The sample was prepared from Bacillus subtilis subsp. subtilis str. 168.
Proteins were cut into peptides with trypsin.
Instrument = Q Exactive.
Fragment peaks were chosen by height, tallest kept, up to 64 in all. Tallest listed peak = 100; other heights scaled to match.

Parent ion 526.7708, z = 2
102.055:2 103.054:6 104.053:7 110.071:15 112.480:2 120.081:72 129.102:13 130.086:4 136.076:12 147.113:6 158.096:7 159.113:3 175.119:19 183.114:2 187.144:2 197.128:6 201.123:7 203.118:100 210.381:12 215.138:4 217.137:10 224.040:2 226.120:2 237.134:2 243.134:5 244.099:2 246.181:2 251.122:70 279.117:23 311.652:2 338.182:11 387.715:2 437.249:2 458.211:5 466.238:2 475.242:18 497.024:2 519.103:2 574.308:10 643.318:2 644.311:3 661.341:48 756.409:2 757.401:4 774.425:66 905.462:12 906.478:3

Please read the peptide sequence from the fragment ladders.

Precursor: m/z 526.7708; charge: 2+; neutral mass: 1051.527 Da.

The y ladder begins at 19.018 (water plus a proton) and is read from the C-terminus:
y1 175.119: +156.101 = R
y2 338.182: +163.063 = Y
y3 475.242: +137.060 = H
y4 574.308: +99.066 = V
y5 661.341: +87.033 = S
y6 774.425: +113.084 = L/I
y7 905.462: +131.037 = M
Taking the last y ion from MH+ leaves 147.07 = F

Peptide: FMLSVHYR | calculated mass: 1051.527 Da. Note that the steps do not separate L from I.

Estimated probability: 99%
Marked peaks: 104.05 is imm(M), 110.07 is imm(H), 120.08 is imm(F), 136.08 is imm(Y), 175.12 is y1, 183.11 is int(LS-H2O), 201.12 is int(LS), 237.13 is int(VH), 251.12 is a2, 279.12 is b2, 338.18 is y2, 387.72 is y6^2+, 437.25 is int(LSVH), 458.21 is y3-NH3, 475.24 is y3, 574.31 is y4, 644.31 is y5-NH3, 661.34 is y5, 756.41 is y6-H2O, 757.40 is y6-NH3, 774.43 is y6, 905.46 is y7